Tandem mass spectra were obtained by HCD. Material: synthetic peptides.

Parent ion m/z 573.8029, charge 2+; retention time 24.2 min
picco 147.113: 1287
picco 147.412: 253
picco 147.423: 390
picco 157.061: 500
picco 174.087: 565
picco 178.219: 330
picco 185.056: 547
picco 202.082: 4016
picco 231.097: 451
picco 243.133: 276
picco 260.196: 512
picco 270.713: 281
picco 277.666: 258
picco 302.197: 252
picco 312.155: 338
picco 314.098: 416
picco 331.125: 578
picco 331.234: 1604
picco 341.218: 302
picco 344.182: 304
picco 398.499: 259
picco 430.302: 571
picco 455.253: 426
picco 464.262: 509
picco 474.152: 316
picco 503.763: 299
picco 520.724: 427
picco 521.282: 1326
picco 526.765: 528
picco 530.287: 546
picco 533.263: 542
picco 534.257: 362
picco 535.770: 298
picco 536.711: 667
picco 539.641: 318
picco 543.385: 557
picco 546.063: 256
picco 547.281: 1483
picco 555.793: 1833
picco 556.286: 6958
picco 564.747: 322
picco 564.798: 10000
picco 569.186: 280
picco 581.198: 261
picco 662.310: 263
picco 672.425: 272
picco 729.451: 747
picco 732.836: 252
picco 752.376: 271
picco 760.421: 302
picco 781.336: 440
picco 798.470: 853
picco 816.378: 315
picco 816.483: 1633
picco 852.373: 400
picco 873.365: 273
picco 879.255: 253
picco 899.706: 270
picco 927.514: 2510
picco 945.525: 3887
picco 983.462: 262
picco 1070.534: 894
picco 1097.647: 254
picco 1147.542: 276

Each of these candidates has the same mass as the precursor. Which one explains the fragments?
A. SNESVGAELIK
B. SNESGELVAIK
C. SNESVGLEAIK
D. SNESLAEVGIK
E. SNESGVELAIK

Option B: SNESGELVAIK. Per candidate, the matched b and y ions number 8 for A, 13 for B, 10 for C, 8 for D and 11 for E.

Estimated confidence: very strong, 99%
Fragment ions: [(147.113, "y1"), (174.087, "a2"), (185.056, "b2-NH3"), (202.082, "b2"), (243.133, "internal EL"), (260.196, "y2"), (314.098, "b3-NH3"), (331.125, "b3"), (331.234, "y3"), (430.302, "y4"), (464.262, "y9-H2O²⁺"), (521.282, "y10-H2O²⁺"), (530.287, "y10²⁺"), (543.385, "y5"), (564.798, "p-H2O²⁺"), (672.425, "y6"), (729.451, "y7"), (798.470, "y8-H2O"), (816.378, "b8"), (816.483, "y8"), (927.514, "y9-H2O"), (945.525, "y9"), (983.462, "b10-NH3")]